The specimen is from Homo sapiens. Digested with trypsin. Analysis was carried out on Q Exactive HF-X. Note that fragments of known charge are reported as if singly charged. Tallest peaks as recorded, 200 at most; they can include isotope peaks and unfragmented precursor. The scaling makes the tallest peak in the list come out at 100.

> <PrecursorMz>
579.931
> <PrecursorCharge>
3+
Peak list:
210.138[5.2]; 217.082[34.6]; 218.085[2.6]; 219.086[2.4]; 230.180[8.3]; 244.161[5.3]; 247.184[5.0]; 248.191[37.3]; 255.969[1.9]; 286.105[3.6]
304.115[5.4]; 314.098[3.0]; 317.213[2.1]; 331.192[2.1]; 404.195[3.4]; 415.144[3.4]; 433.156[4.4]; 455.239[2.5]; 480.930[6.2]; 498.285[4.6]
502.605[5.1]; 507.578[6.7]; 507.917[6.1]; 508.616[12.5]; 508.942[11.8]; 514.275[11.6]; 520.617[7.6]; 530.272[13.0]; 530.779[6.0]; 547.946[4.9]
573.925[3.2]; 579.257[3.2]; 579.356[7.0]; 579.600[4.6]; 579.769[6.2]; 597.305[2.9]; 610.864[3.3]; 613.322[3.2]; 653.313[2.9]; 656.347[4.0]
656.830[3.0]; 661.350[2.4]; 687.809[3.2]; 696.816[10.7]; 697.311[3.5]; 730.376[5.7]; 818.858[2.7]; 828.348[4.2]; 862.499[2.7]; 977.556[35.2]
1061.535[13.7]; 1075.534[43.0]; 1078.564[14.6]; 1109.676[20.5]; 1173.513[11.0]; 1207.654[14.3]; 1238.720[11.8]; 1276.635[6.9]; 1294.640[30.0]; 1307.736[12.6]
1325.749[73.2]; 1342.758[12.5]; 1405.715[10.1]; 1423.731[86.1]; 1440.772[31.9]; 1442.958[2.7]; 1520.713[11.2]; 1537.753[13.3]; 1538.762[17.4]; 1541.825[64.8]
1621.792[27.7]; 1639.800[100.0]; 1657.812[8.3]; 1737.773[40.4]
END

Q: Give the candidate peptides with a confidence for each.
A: TDSEK[Label:2H(4)]PFR[Label:13C(6)]GS[Phospho]QS[Phospho]PK[Label:2H(4)]
Certainty: 99%
Alternatives: none in contention

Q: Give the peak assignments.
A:
ion	m/z
y2	248.191
y9	1173.513
y10²⁺	653.313
b2	217.082
b3	304.115
b4	433.156
y2-H2O	230.180
y3-H3PO4	317.213
y9-H3PO4	1075.534
y10-H3PO4	1207.654
y12-H3PO4	1423.731
y13-H3PO4	1538.762
b3-H2O	286.105
b4-H2O	415.144
b11-H3PO4²⁺	613.322
b12-H3PO4²⁺	696.816
parent-H2O³⁺	573.925
parent	1737.773
b2 isotope	218.085

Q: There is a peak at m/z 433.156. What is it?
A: The peak at m/z 433.156 is assigned to b4, which represents the first 4 residues (TDSE), charge 1+.

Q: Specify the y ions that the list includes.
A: y2, y9 and y10.